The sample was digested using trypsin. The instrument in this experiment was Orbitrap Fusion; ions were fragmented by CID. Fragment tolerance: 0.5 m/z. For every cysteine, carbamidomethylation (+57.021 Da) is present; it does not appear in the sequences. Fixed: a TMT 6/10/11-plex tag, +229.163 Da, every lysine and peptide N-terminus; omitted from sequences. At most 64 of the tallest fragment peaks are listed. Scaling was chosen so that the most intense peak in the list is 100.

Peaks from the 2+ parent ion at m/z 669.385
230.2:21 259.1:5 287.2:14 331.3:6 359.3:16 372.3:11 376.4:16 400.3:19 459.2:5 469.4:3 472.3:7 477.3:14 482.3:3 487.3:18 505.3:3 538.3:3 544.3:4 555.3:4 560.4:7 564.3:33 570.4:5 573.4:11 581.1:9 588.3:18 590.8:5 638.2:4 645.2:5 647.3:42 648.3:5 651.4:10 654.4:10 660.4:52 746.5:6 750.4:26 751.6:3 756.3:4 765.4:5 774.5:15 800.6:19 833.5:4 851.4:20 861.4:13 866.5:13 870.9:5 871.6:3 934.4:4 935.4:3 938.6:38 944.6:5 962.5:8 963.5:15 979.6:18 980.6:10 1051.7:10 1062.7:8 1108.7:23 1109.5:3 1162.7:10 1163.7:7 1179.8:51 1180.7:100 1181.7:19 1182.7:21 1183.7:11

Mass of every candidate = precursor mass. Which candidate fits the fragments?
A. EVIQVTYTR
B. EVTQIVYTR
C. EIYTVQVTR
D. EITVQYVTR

Answer: D

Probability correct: 99%
Assigned peaks:
- 538.3: y4
- 765.4: y6
- 866.5: y7
- 979.6: y8
- 359.3: b1
- 472.3: b2
- 573.4: b3
- 800.6: b5
- 963.5: b6
- 1062.7: b7
- 1163.7: b8
- 259.1: y2-NH3
- 962.5: y8-NH3
- 555.3: b3-H2O
- 654.4: b4-H2O
- 331.3: a1
- 660.4: p-H2O++
- 980.6: y8 13C